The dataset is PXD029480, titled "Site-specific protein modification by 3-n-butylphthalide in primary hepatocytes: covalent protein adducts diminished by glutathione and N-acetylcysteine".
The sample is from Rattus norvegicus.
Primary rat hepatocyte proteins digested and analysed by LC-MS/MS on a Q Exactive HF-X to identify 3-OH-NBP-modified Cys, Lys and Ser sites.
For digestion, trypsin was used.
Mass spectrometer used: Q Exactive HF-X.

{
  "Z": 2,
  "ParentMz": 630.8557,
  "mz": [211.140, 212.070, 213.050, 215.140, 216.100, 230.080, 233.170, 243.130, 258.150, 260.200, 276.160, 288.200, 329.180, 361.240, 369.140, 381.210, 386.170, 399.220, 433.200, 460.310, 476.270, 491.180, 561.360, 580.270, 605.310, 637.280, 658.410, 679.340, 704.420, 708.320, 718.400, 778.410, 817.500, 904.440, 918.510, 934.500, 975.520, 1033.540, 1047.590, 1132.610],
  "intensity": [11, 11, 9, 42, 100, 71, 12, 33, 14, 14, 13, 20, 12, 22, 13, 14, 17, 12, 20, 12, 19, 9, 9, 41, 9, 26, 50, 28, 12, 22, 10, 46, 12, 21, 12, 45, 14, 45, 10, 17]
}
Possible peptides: {"KVDSLLESLEK": "99%"}
Modifications: none; Precursor error: -0.3 ppm; Organism: Rattus norvegicus; Measured neutral mass: 1259.697 Da
Explained peaks: 276.16 = y2+ | 476.27 = y4+ | 605.31 = y5+ | 718.40 = y6+ | 918.51 = y8+ | 1033.54 = y9+ | 1132.61 = y10+ | 258.15 = y2-H2O+ | 211.14 = b2-NH3+